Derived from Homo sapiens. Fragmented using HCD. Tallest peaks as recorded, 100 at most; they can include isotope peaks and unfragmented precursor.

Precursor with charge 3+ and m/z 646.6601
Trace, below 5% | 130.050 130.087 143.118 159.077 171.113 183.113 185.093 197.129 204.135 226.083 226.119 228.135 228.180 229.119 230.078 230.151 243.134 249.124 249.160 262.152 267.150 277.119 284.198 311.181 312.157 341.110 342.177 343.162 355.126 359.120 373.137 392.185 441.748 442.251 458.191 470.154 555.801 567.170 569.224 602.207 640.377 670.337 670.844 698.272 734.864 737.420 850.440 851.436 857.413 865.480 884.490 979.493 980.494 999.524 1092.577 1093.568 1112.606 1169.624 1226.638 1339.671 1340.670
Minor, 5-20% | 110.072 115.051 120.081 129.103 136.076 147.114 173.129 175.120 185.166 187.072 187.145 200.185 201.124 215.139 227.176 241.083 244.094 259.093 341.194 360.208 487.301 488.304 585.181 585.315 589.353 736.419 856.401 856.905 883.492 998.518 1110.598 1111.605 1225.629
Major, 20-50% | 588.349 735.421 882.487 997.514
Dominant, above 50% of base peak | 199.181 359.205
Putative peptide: LLGGEENDLDFFTKPSR
Est. probability: 99%
Formula: C86H132N22O29; Theoretical neutral mass: 1936.9531 Da; Taxon: Homo sapiens; Measured neutral mass: 1936.958 Da; Stretches of unproven order: G4-E5
Assignments: 115.051 is int GG | 120.081 is immonium F | 143.118 is int LG-CO | 159.077 is int GE-CO | 171.113 is int LG | 175.120 is y1 | 185.093 is int PS | 187.072 is int GE | 199.181 is a2 | 200.185 is a2 13C | 201.124 is int DL-CO | 226.083 is int EN-H2O | 227.176 is b2 | 228.135 is int LGG | 228.180 is b2 13C | 229.119 is int DL | 230.078 is int ND | 230.151 is int TK | 241.083 is int EE-H2O | 244.094 is int EN | 249.124 is int FT | 259.093 is int EE | 262.152 is y2 | 284.198 is b3 | 341.110 is int END-H2O | 341.194 is y3-H2O | 342.177 is y3-NH3 | 343.162 is int NDL | 355.126 is int EEN-H2O | 359.120 is int END | 359.205 is y3 | 360.208 is y3 13C | 373.137 is int EEN | 441.748 is y7^2+ | 442.251 is y7^2+ 13C | 458.191 is int NDLD | 487.301 is y4 | 488.304 is y4 13C | 555.801 is y9^2+ | 588.349 is y5 | 589.353 is y5 13C | 670.337 is y11^2+ | 670.844 is y11^2+ 13C | 734.864 is y12^2+ | 735.421 is y6 | 736.419 is y6 13C | 737.420 is y6 13C2 | 856.401 is y15^2+ | 856.905 is y15^2+ 13C | 857.413 is y15^2+ 13C2 | 882.487 is y7 | 883.492 is y7 13C | 884.490 is y7 13C2 | 997.514 is y8 | 998.518 is y8 13C | 999.524 is y8 13C2 | 1093.568 is y9-NH3 | 1110.598 is y9 | 1111.605 is y9 13C | 1112.606 is y9 13C2 | 1225.629 is y10 | 1226.638 is y10 13C | 1339.671 is y11 | 1340.670 is y11 13C